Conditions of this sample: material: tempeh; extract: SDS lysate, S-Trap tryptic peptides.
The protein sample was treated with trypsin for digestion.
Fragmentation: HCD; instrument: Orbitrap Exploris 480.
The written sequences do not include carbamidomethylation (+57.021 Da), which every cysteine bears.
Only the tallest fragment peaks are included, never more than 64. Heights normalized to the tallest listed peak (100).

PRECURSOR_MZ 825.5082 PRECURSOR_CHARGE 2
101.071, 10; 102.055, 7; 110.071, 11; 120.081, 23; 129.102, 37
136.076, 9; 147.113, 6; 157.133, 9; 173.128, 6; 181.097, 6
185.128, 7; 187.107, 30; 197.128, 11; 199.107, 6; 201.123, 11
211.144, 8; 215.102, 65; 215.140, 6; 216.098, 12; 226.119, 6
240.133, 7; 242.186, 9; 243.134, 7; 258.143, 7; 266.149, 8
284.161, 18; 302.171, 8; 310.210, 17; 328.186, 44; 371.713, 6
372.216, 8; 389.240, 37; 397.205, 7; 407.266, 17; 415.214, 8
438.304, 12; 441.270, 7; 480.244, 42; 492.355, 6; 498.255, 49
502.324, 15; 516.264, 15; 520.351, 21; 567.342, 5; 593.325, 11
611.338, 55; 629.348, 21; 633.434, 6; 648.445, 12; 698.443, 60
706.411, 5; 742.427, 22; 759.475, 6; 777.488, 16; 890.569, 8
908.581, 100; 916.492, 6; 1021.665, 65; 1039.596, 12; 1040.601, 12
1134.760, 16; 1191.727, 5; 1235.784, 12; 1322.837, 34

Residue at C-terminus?
L/I, leucine or isoleucine.

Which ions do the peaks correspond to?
[(102.055, "imm E"), (173.128, "IS-28 internal"), (187.107, "a2"), (197.128, "PV internal"), (201.123, "IS internal"), (211.144, "IP internal"), (215.102, "b2"), (215.140, "TI internal"), (240.133, "KE-18 internal"), (242.186, "IK internal"), (243.134, "y2-18"), (258.143, "KE internal"), (284.161, "IST-18 internal"), (302.171, "IST internal"), (310.210, "LPV internal"), (328.186, "b3"), (372.216, "y3-17"), (389.240, "y3"), (397.205, "b4-18"), (407.266, "PLPV internal"), (415.214, "b4"), (438.304, "PVIK internal"), (498.255, "b5-18"), (502.324, "y4"), (516.264, "b5"), (520.351, "PLPVI internal"), (611.338, "b6-18"), (629.348, "b6"), (648.445, "PLPVIK internal"), (698.443, "y6"), (742.427, "b7"), (759.475, "y14-17^2"), (890.569, "y8-18"), (908.581, "y8"), (1021.665, "y9"), (1134.760, "y10"), (1235.784, "y11"), (1322.837, "y12")]

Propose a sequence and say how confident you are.
DVISTIIPLPVIKEL, probability 99%

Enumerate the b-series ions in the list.
b2, b3, b4, b5, b6 and b7.